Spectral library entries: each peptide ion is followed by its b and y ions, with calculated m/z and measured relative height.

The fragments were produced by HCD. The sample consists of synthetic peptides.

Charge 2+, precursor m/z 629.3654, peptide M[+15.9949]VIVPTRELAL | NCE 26
{799.4672, 100%} y7
{360.1952, 72%} b3
{898.5356, 46%} y8
{1011.6197, 45%} y9
{247.1111, 37%} b2
{459.2636, 22%} b4
{528.2995, 9%} b9++
{563.8181, 9%} b10++
{203.1390, 6%} y2
{471.7575, 6%} b8++
{1055.5918, 5%} b9
{400.2372, 4%} y7++
{132.1019, 3%} y1
{942.5077, 3%} b8
{1126.6289, 3%} b10
{1110.6881, 2%} y10
{702.4145, 1%} y6

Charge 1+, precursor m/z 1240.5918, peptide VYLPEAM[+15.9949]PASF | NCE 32
{421.2082, 100%} y4
{865.3760, 60%} y8
{263.1390, 31%} b2
{568.2436, 29%} y5
{673.3555, 27%} b6
{820.3909, 22%} b7
{253.1183, 13%} y2
{376.2231, 12%} b3
{978.4601, 8%} y9
{324.1554, 5%} y3
{602.3184, 4%} b5
{639.2807, 4%} y6
{166.0863, 2%} y1
{473.2758, 2%} b4
{988.4808, 1%} b9

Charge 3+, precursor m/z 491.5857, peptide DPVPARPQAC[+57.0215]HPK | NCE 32
{581.3009, 100%} y10++
{244.1656, 18%} y2
{213.0870, 14%} b2
{630.8351, 11%} y11++
{312.1554, 6%} b3
{147.1128, 2%} y1
{532.7745, 2%} y9++
{837.4036, 2%} y7
{480.2453, 1%} b5

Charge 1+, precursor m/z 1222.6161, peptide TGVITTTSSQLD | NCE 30
{258.1448, 100%} b3
{472.2766, 46%} b5
{371.2289, 45%} b4
{573.3243, 25%} b6
{375.1874, 20%} y3
{674.3719, 17%} b7
{159.0764, 14%} b2
{761.4039, 12%} b8
{1089.5786, 12%} b11

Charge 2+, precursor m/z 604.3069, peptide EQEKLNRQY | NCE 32
{693.3679, 100%} y5
{950.5054, 79%} y7
{580.2838, 75%} y4
{821.4628, 59%} y6
{513.7700, 29%} b8++
{258.1085, 22%} b2
{411.2350, 15%} y6++
{466.2408, 14%} y3
{475.7563, 10%} y7++
{539.7856, 7%} y8++
{449.7407, 6%} b7++
{628.3301, 6%} b5
{387.1510, 5%} b3
{898.4741, 5%} b7
{182.0812, 4%} y1
{310.1397, 2%} y2

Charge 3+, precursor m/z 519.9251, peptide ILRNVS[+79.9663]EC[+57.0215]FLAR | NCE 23
{506.3085, 100%} y4
{359.2401, 60%} y3
{722.8420, 31%} y11++
{246.1561, 25%} y2
{333.6732, 20%} y5++
{227.1754, 13%} b2
{253.6579, 13%} y4++
{175.1190, 11%} y1
{596.3879, 10%} b5
{497.3195, 5%} b4
{892.4288, 5%} b7
{962.3801, 5%} y7
{298.6976, 4%} b5++
{526.7333, 4%} b8++
{180.1237, 3%} y3++
{383.2765, 3%} b3
{446.7180, 3%} b7++
{1052.4595, 3%} b8
{249.1634, 2%} b4++

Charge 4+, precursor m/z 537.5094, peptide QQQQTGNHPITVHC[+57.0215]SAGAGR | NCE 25
{545.5987, 100%} y16+++
{511.9162, 54%} y15+++
{613.3090, 50%} y12++
{588.2849, 42%} y17+++
{630.9711, 32%} y18+++
{678.2988, 19%} y7
{518.2681, 17%} y6
{257.1244, 16%} b2
{409.2084, 13%} y12+++
{339.6530, 12%} y7++
{454.8947, 11%} y13+++
{408.1825, 8%} y8++
{431.2361, 8%} y5
{360.1990, 7%} y4
{385.1830, 7%} b3
{508.2405, 7%} y10++
{490.5797, 5%} b13+++
{492.9090, 5%} y14+++
{543.9232, 3%} b14+++
{666.8364, 3%} b12++
{817.8944, 3%} y16++
{461.7099, 2%} b8++
{815.3577, 2%} y8

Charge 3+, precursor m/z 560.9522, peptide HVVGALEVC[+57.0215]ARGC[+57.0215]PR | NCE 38
{722.8610, 100%} y13++
{237.1346, 40%} b2
{673.3268, 37%} y12++
{772.3952, 34%} y14++
{488.2342, 18%} y8++
{489.2238, 12%} y4
{175.1190, 10%} y1
{272.1717, 7%} y2
{609.2975, 6%} y10++
{644.8161, 4%} y11++
{432.2024, 3%} y3
{1288.6249, 3%} y11
{645.3250, 2%} y5
{876.3927, 2%} y7
{336.2030, 1%} b3
{464.2616, 1%} b5
{577.3456, 1%} b6
{716.3621, 1%} y6